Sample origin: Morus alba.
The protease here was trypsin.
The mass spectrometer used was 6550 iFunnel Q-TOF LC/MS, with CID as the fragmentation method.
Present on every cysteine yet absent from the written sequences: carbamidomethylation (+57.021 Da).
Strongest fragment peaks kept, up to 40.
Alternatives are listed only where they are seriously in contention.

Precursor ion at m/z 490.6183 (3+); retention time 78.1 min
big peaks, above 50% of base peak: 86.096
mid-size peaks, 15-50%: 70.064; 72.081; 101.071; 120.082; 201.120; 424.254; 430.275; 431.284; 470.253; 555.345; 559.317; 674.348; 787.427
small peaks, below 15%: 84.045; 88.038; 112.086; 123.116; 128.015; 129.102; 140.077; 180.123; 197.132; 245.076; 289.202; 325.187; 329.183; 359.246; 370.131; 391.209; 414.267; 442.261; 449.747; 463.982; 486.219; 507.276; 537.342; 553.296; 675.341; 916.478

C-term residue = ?
That is arginine (R).

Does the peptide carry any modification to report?
No, nothing to report.

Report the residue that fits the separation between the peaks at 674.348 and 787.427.
The two peaks differ by 113.079; this matches leucine or isoleucine (L/I), residue mass 113.084.

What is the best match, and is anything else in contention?
AGITVIQIDEAALR (confidence 99%)

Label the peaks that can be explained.
86.096 is immonium L/I, 674.348 is y6, 430.275 is y4, 787.427 is y7, 424.254 is b5-H2O, 101.071 is a2, 72.081 is immonium V, 559.317 is y5, 555.345 is b6, 180.123 is y3^2, 325.187 is b4-H2O, 442.261 is b5, 84.045 is immonium E-H2O, 537.342 is b6-H2O, 245.076 is int DE, 88.038 is immonium D, 112.086 is immonium R-NH3, 414.267 is a5, 486.219 is int QIDE

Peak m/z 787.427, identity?
At m/z 787.427: y7, corresponding to the last 7 residues (IDEAALR), charge 1+.

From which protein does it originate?
5-methyltetrahydropteroyltriglutamate--homocysteine S-methyltransferase (L484_009365, W9R640, Morus notabilis), residues 597 to 610.

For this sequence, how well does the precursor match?
Theoretical m/z 490.6156; mass error +5.5 ppm.

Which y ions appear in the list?
y3, y4, y5, y6 and y7.